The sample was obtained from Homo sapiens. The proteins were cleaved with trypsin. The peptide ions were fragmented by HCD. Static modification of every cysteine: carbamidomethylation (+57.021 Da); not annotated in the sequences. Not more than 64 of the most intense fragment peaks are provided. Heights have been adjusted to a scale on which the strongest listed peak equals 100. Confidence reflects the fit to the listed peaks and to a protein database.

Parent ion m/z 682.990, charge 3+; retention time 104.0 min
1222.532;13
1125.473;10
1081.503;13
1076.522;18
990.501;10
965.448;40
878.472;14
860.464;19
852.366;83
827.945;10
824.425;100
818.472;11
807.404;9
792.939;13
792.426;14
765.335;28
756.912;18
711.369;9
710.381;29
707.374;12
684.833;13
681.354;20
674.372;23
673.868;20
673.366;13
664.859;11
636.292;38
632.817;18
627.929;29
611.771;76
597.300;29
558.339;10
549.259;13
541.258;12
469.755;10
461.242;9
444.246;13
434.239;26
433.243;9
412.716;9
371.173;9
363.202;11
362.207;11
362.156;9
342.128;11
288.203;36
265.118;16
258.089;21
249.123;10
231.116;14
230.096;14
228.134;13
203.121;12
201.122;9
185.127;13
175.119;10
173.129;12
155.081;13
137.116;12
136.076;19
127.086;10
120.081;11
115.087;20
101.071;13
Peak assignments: {"824.425": "b7", "852.366": "y8", "611.771": "y11++", "965.448": "y9", "636.292": "y6", "597.300": "b5", "710.381": "b6", "765.335": "y7", "434.239": "y4", "258.089": "internal PC", "230.096": "internal PC-CO", "1081.503": "b9", "1222.532": "y11", "228.134": "internal IN", "549.259": "y5", "173.129": "internal LS-CO", "541.258": "b9++", "363.202": "y3", "127.086": "b2-NH3++", "1125.473": "y10", "175.119": "y1", "461.242": "b8++", "371.173": "internal PCL", "201.122": "internal LS", "807.404": "b7-NH3", "412.716": "b7++"}
Best match: LRDPDINPCLSESDASTR as its M+1 isotope
Conf.: 90%
Elemental formula: C82H136N26O33S | Monoisotopic mass: 2044.9484 Da | Intensity explained: 54% | Bonds covered: 12 of 17 | Taxon: Homo sapiens | Order not shown by the fragments: L1-D5, S16-T17